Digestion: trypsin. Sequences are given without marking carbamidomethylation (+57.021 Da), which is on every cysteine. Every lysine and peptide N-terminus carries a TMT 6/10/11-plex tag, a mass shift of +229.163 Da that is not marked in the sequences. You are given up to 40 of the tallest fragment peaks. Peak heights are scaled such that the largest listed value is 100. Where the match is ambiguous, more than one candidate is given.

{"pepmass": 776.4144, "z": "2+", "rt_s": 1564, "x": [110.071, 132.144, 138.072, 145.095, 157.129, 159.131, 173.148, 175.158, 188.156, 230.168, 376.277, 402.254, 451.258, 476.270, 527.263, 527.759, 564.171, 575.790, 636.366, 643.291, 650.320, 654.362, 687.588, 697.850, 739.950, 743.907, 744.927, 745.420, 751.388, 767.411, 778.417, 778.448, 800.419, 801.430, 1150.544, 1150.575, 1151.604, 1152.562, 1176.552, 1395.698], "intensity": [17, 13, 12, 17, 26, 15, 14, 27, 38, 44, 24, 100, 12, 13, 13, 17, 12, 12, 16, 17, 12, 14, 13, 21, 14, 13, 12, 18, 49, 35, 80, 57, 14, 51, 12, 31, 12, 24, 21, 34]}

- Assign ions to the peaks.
  402.254: b2
801.430: y4
751.388: b5
230.168: tag ion
767.411: precursor-H2O²⁺
1150.575: y7
376.277: y1
1176.552: b8
110.071: H immonium
636.366: b4
654.362: y3
527.263: y6²⁺
575.790: y7²⁺

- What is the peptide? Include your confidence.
  * TAPHDFYDK (confidence 99%)

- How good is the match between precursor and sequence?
  The mass error is +0.5 ppm, as the calculated m/z is 776.4140.

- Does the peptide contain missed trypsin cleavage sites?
  Missed cleavages: none.

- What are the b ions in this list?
  b2, b4, b5 and b8.

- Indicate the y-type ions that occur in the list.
  y1, y3, y4, y6 and y7.